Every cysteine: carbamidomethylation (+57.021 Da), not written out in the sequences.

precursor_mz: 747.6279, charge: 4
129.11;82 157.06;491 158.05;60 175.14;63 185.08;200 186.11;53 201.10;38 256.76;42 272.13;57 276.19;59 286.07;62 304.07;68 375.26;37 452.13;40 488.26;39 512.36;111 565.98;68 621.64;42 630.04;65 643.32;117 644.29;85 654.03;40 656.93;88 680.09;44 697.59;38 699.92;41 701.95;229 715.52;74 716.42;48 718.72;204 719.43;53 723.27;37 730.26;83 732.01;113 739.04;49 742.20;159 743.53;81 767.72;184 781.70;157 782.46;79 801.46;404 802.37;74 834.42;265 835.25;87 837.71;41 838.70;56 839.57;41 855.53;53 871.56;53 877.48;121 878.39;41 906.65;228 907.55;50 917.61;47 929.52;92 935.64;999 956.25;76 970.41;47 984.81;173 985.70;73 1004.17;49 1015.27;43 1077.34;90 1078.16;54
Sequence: AISSEVTFGKGPHDVGFKCDIVMHVTR
Confidence in the match: 99%
Modifications: only the fixed ones; Chemical formula: C131H207N37O39S2; Monoisotopic mass: 2986.4793 Da; Precursor mass error: +1.1 ppm; Matched intensity: 42%; Backbone bonds with an ion: 17 of 26; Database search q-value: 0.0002; Measured neutral mass: 2986.482 Da; Order not fixed by the main ion series: A1-I2, S4-E5, F8-K10, G11-D14, G16-K18
Explained peaks: 157.06 (a2 or y1-H2O) | 175.14 (y1) | 185.08 (b2) | 272.13 (b3) | 276.19 (y2) | 375.26 (y3) | 488.26 (b5) | 512.36 (y4) | 643.32 (y5) | 732.01 (y12(2+)) | 742.20 (y6) | 767.72 (y20(3+)) | 781.70 (y13(2+)) | 801.46 (y21(3+)) | 834.42 (y22(3+)) | 855.53 (y7) | 929.52 (b18(2+)) | 970.41 (y8) | 984.81 (y17(2+)) | 1077.34 (b11 or y19(2+))

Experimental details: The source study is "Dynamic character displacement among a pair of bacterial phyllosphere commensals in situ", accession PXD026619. Species listed for the study: Rhizobium sp. Leaf68 and Sphingomonas sp. Leaf257. The proteins underwent trypsin digestion. Precursors were fragmented using HCD; instrument: Orbitrap Fusion. Fragments were measured at unit resolution, so match them within 0.5 m/z.